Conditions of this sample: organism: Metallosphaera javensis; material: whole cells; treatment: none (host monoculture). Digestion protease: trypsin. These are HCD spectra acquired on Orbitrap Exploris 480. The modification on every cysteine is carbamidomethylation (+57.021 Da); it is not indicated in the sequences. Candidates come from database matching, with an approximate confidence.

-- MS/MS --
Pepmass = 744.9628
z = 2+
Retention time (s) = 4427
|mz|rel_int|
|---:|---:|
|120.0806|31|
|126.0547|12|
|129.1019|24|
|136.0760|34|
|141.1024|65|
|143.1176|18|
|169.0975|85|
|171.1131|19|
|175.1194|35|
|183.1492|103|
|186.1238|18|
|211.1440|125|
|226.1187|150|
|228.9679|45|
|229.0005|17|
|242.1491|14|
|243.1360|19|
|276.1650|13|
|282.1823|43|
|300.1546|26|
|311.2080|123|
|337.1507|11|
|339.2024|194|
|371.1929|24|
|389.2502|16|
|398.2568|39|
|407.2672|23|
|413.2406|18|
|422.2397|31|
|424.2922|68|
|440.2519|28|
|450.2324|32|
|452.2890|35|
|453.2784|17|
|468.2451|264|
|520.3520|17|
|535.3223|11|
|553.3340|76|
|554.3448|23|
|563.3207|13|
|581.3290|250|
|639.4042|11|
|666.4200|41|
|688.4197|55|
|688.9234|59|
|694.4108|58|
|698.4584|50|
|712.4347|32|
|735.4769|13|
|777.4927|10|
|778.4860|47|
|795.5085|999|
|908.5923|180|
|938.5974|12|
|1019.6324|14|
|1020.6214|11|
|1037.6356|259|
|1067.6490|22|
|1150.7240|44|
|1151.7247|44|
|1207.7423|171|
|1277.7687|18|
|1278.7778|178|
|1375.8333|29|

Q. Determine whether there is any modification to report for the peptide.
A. No modifications to list.

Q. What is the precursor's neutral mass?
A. The calculation (m/z − 1.00728) × 2 returns 1487.911 Da.

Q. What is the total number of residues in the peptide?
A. 14 amino acid residues.

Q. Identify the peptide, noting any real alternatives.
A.
#1 IPAGLEIPPLVLTR, probability 99%

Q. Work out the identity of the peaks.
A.
int(PA-CO)	141.1024
int(GL-CO)	143.1176
int(PA)	169.0975
int(GL)	171.1131
y(1)	175.1194
a(2)	183.1492
b(2)	211.1440
int(PAG)	226.1187
int(AGL)	242.1491
int(LE)	243.1360
y(2)	276.1650
b(3)	282.1823
int(GLE)	300.1546
a(4)	311.2080
b(4)	339.2024
int(AGLE)	371.1929
y(3)	389.2502
y(7) 2+	398.2568
int(PPLV)	407.2672
int(GLEI)	413.2406
a(5)	424.2922
b(5)	452.2890
int(PAGLE)	468.2451
int(PPLVL)	520.3520
a(6)	553.3340
b(6)-H2O	563.3207
b(6)	581.3290
a(7)	666.4200
y(13) 2+	688.4197
y(13) 2+ iso1	688.9234
b(7)	694.4108
y(6)	698.4584
y(7)-H2O	777.4927
y(7)-NH3	778.4860
y(7)	795.5085
y(8)	908.5923
y(9)-H2O	1019.6324
y(9)	1037.6356
y(10)	1150.7240
y(10) iso1	1151.7247
y(11)	1207.7423
y(12)	1278.7778
y(13)	1375.8333

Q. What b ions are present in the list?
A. b2, b3, b4, b5, b6 and b7.